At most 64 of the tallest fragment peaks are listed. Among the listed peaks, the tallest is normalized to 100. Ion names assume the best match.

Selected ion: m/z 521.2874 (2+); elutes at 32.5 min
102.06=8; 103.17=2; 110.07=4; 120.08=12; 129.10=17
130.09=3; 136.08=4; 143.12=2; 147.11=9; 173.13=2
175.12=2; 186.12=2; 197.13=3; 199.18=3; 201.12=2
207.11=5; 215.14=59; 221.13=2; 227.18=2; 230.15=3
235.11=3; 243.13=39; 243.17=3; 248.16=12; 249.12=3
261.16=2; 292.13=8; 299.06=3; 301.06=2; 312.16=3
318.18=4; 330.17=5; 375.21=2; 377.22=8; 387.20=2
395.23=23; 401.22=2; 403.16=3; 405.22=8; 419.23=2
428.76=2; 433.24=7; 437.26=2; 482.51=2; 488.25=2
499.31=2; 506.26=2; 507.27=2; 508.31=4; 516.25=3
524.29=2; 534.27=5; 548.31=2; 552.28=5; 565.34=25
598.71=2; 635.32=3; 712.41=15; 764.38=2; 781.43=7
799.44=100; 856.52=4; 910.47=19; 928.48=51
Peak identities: y1 147.11, y2 248.16, y3 395.23, y4 508.31, y5 565.34, y6 712.41, y7 799.44, y8 928.48, b2 243.13, b3 330.17, y1-18 129.10, y1-17 130.09, y2-18 230.15, y3-18 377.22, y5-17 548.31, y7-18 781.43, y8-18 910.47, b3-18 312.16, b5-18 516.25, a2 215.14, internal-SF-28 207.11, internal-FT-28 221.13, internal-SF 235.11, internal-FT 249.12, internal-LF 261.16, internal-SFG 292.13, internal-FGL 318.18, internal-SFGL 405.22, internal-GLFT 419.23, Imm-E 102.06, Imm-F 120.08
Leading candidate: IESFGLFTK
Conf.: 0.99
Also possible: none
Modified residues: none
Monoisotopic mass: 1040.5542 Da
Precursor error: +5.8 ppm
Explained intensity: 84%
Bond coverage: 8 of 8
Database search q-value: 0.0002
From protein: Conserved hypothetical archaeal protein (MMP1644, Q6LWR3)
Taxon: Methanococcus maripaludis
Precursor neutral mass: 1040.560 Da

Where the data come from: The study's record names Nitratidesulfovibrio vulgaris str. Hildenborough and Methanococcus maripaludis S2. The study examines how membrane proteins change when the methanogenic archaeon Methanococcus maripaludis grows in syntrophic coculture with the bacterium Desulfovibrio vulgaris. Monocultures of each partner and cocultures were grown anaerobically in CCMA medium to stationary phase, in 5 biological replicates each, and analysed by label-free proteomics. Sample details: treatment: monoculture; material: whole cells; medium: CCMA medium, anaerobic, 37 °C; time: stationary phase. For digestion, trypsin was used. How were the spectra acquired? On Orbitrap Exploris 480, using HCD.